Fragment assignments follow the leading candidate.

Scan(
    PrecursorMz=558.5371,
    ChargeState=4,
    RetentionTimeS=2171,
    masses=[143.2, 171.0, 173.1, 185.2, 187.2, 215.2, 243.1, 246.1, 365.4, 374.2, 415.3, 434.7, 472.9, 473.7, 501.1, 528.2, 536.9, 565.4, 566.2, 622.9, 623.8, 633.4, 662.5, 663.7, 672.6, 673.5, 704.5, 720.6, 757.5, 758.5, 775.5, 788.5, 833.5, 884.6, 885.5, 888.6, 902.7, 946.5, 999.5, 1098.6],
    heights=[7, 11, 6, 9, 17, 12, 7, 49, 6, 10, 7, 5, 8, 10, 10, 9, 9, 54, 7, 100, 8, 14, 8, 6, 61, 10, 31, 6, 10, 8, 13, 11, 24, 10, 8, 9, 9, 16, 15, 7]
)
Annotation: y2 = 246.1 | y7++ = 415.3 | y8++ = 472.9 | y10++ = 536.9 | y11++ = 565.4 | y12++ = 622.9 | y13++ = 672.6 | b7 = 775.5 | b8 = 888.6 | b7-H2O = 757.5
Peptide call: IDKESTTIVDGAGDRAQIDAR (99%)
Modifications: none; Monoisotopic mass: 2230.1190 Da; Matched intensity: 50%; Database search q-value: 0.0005; Species: Methylorubrum extorquens; Observed mass: 2230.119 Da

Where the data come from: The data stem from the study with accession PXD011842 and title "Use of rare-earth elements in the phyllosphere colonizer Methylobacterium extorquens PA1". Taxonomy: Methylorubrum extorquens PA1. Conditions of this sample: strain: PA1; material: bacterial cells; setting: in planta (Arabidopsis thaliana phyllosphere). Enzymatic digestion was performed using trypsin. The instrument in this experiment was Orbitrap Fusion; ions were fragmented by HCD. Fragments were measured at unit resolution, so match them within 0.5 m/z.